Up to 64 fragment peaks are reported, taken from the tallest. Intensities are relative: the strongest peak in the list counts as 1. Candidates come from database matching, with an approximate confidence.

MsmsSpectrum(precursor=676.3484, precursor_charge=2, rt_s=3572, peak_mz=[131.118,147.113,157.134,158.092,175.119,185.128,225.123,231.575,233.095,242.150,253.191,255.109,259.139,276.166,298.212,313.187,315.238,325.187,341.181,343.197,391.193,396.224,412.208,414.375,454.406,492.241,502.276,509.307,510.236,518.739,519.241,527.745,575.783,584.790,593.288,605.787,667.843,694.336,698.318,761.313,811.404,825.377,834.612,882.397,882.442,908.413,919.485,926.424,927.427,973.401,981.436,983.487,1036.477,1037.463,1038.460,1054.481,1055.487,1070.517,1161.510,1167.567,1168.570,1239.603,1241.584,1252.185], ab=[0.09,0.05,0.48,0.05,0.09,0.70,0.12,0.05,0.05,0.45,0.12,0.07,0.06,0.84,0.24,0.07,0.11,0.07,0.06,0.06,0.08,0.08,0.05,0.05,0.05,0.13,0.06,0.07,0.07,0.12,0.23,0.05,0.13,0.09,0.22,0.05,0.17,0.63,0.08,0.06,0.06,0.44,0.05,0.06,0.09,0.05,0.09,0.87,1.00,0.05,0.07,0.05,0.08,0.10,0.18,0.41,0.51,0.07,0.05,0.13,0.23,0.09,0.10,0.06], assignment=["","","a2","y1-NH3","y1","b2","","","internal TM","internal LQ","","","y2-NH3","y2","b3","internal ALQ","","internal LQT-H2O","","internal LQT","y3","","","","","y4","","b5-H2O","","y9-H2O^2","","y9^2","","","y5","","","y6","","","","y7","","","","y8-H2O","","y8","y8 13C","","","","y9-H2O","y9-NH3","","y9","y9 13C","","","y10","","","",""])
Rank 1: IALQTMTTTDTR [0.99]
Theoretical neutral mass: 1350.6813 Da | Precursor mass error: +0.7 ppm | Intensity explained: 72% | Cleavages seen: 10 of 11 | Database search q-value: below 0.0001 | Order taken from the database: I1-A2

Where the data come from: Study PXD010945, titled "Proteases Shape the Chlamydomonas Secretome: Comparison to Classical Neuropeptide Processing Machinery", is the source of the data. Taxonomy: Chlamydomonas reinhardtii. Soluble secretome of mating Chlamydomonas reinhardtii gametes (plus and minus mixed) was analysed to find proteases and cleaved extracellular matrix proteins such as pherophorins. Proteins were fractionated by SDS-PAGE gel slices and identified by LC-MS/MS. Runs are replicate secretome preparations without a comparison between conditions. The sample: material: soluble secretome of mating gametes; extract: SDS-PAGE gel slice, tryptic digest. The proteins had been digested by trypsin. The instrument was Orbitrap Fusion.